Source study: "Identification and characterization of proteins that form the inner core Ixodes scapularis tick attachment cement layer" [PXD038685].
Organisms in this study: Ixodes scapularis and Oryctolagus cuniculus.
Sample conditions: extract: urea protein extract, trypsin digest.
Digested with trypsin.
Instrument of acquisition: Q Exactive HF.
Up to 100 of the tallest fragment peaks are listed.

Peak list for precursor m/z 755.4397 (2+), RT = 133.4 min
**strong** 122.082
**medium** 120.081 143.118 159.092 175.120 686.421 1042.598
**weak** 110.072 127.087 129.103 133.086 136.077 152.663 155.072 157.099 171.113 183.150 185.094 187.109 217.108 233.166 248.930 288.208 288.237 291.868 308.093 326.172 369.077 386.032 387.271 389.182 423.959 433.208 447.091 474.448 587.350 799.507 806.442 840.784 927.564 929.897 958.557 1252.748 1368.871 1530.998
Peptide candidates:
* AVSPLDQLVAELVR (99%)
Mods: none
Error: +5.7 ppm
Share of listed intensity explained: 25%
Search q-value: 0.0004
Protein: Putative muscle-specific protein (A0A4D5RAH3)
Residues: 1046-1059
Species: Ixodes scapularis
Residues whose order the peaks leave open: A1-V2, S3-L5, A10-E11, L12-V13
Annotated peaks: y1 = 175.120; y3 = 387.271; y5 = 587.350; y6 = 686.421; y7 = 799.507; y8 = 927.564; y9 = 1042.598; b2 = 171.113; b8-H2O = 806.442; a2 = 143.118; int PLD = 326.172